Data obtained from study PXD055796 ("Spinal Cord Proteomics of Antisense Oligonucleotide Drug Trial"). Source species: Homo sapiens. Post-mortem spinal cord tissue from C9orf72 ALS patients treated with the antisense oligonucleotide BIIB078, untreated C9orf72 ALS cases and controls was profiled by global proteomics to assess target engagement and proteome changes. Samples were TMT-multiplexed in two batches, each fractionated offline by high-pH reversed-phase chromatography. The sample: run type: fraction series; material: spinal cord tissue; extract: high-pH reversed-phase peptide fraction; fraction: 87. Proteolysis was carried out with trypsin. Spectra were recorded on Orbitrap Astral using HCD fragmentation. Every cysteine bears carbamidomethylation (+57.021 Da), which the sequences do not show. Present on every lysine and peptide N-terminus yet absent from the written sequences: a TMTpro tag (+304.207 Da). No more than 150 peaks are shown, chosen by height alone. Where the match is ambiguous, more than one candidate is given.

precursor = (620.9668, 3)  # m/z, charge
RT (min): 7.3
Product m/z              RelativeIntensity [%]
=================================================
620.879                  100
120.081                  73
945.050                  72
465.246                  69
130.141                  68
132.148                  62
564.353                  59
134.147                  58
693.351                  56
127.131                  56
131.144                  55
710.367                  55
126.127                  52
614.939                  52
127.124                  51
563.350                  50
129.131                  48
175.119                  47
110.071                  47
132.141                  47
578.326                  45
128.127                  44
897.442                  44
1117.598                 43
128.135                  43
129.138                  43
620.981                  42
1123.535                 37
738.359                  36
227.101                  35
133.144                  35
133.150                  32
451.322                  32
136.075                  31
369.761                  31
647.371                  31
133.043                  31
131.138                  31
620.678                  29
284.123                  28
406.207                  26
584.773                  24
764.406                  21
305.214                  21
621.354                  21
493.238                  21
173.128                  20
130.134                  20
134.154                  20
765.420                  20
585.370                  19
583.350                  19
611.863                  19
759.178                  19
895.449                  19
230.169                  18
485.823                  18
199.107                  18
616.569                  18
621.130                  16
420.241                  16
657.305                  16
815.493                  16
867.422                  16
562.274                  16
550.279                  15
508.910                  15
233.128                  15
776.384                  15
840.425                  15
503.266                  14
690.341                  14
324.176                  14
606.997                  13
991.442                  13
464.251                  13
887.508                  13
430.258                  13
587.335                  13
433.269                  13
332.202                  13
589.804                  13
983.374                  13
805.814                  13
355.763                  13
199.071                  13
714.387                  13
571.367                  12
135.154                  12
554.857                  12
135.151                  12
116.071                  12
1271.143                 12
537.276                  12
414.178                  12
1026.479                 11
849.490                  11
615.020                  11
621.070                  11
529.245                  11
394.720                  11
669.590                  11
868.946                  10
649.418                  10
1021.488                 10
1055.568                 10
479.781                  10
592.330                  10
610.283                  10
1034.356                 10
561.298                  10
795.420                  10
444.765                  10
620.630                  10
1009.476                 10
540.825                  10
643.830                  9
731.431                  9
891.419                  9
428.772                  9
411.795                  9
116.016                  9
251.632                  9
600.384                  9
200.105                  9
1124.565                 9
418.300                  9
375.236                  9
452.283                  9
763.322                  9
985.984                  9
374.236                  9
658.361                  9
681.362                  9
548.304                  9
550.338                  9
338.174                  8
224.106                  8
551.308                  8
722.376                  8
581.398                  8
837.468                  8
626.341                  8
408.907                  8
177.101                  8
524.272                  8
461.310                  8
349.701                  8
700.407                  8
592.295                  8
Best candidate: CLCPEGFSLSSSGR, probability 99%
Molecular formula: C71[13C]7H126N20[15N]2O26S2; Intensity explained: 44%; Bonds covered: 10 of 13; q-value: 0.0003; Species: Homo sapiens; Measured neutral mass: 1859.879 Da; Order not fixed by the main ion series: S8-L9, S11-G13
Explained peaks: immonium F 120.081, reporter ion 126.127, reporter ion 127.124, reporter ion 127.131, reporter ion 128.127, reporter ion 128.135, reporter ion 129.131, reporter ion 129.138, reporter ion 130.134, reporter ion 130.141, reporter ion 131.138, reporter ion 131.144, reporter ion 132.141, reporter ion 132.148, immonium C(cam) 133.043, reporter ion 133.144, reporter ion 133.150, reporter ion 134.147, reporter ion 134.154, reporter ion 135.151, reporter ion 135.154, y1 175.119, internal PEG 284.123, tag ion 305.214, y7-H2O²⁺ 338.174, y4 406.207, b1 465.246, y5 493.238, a2 550.338, y11²⁺ 562.274, b2 578.326, y7 693.351, a3 710.367, b3 738.359, y8 840.425, y9 897.442, y10-NH3 1009.476, b6 1021.488, y10 1026.479, y11 1123.535